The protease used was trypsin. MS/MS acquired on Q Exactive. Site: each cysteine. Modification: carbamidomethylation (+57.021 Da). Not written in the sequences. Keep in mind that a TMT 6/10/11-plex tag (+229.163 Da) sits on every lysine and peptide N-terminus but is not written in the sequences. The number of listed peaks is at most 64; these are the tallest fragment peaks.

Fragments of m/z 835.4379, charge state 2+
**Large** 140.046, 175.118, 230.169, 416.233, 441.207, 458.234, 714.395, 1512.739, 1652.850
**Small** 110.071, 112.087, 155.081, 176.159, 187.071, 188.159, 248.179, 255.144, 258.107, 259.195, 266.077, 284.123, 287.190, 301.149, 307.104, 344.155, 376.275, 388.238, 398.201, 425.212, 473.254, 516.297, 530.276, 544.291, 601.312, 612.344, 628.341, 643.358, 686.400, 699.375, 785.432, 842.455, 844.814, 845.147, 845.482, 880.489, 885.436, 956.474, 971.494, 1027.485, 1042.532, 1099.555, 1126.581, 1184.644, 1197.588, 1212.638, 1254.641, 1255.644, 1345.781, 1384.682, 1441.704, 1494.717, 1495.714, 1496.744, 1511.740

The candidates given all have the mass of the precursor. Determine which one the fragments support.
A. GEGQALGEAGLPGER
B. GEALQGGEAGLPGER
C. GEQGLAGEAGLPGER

The peptide is GEQGLAGEAGLPGER (C). Count of matched b and y ions: 16 for A, 14 for B and 19 for C.

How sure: 99%
Peak identities: R-NH3 immonium 112.09 | PG internal 155.08 | y1 175.12 | GE internal 187.07 | whole tag 230.17 | EQ internal 258.11 | a1 259.20 | PGE internal 284.12 | b1 287.19 | y3-NH3 344.16 | a2 388.24 | b2 416.23 | y4-NH3 441.21 | y4 458.23 | a3 516.30 | b3 544.29 | b4 601.31 | y6 628.34 | a5 686.40 | y7 699.38 | b5 714.40 | b6 785.43 | b7 842.46 | y9 885.44 | y10 956.47 | b8 971.49 | b9 1042.53 | b10 1099.56 | y12 1126.58 | a11 1184.64 | b11 1212.64 | y13 1254.64